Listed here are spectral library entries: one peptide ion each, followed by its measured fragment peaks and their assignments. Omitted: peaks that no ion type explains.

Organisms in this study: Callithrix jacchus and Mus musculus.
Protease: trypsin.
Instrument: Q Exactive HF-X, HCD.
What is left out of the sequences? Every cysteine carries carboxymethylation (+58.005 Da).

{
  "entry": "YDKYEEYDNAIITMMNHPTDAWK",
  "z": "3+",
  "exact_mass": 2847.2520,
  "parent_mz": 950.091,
  "mz_values": [333.189, 404.229, 407.195, 552.246, 570.255, 646.250, 666.289, 699.292, 717.356, 828.326, 854.417, 968.456, 1099.502, 1106.422, 1214.503, 1230.540, 1291.504, 1331.587, 1404.599, 1444.670, 1557.765],
  "intensity_values": [20, 28, 22, 16, 44, 17, 15, 24, 100, 22, 25, 32, 48, 14, 22, 34, 37, 80, 24, 68, 19],
  "annotation": ["y(2)", "y(3)", "b(3)", "b(4)-H2O", "b(4)", "b(10)^2", "y(11)^2", "b(5)", "y(6)", "b(6)", "y(7)", "y(8)", "y(9)", "b(8)", "b(20)-NH3^2", "y(10)", "b(10)", "y(11)", "b(11)", "y(12)", "y(13)"]
}
Confidence: 0.99